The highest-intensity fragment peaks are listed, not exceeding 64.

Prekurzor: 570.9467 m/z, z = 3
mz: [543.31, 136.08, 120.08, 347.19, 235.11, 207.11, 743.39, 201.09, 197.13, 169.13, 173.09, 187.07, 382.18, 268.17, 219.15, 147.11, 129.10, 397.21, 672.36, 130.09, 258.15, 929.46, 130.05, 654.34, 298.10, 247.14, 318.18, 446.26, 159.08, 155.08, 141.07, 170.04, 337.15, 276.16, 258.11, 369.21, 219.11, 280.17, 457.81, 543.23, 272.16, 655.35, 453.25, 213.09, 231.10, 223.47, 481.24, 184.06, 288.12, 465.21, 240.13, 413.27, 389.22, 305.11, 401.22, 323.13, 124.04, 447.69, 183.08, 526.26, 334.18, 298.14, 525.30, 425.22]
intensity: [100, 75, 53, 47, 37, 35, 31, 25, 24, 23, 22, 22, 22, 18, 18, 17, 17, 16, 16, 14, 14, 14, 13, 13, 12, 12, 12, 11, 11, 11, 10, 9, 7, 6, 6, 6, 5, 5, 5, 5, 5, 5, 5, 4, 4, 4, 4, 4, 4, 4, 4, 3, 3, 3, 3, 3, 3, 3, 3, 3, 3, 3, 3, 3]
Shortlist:
* YAFVATEGEAEPVAEK, probability 99%
Mods: none
Explained intensity: 86%
Bond coverage: 11 of 15
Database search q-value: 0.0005
From protein: Clustered mitochondria protein homolog (CLU1, A0A8S8ZTN5)
Annotation:
F immonium: 120.08
y1-H2O: 129.10
y1-NH3: 130.09
Y immonium: 136.08
y1: 147.11
internal AT-H2O: 155.08
internal EG-CO: 159.08
internal PV-CO: 169.13
internal AT: 173.09
internal EA-H2O: 183.08
internal EG: 187.07
internal PV: 197.13
internal EA: 201.09
a2: 207.11
internal TE-H2O: 213.09
internal AF: 219.11
internal FV-CO: 219.15
internal TE: 231.10
b2: 235.11
internal FV: 247.14
internal GEA: 258.11
y2-H2O: 258.15
internal PVA: 268.17
y5^2: 272.16
y2: 276.16
internal AEP: 298.14
internal AFV: 318.18
y3: 347.19
b3: 382.18
internal AFVA: 389.22
internal AEPV: 397.21
y4: 446.26
b4: 481.24
y5-H2O: 525.30
y5: 543.31
y6-H2O: 654.34
y6: 672.36
y7: 743.39
y9: 929.46

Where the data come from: Species sampled: Sordaria macrospora. The proteins were cleaved with trypsin. Instrument: Q Exactive HF; fragmentation: HCD.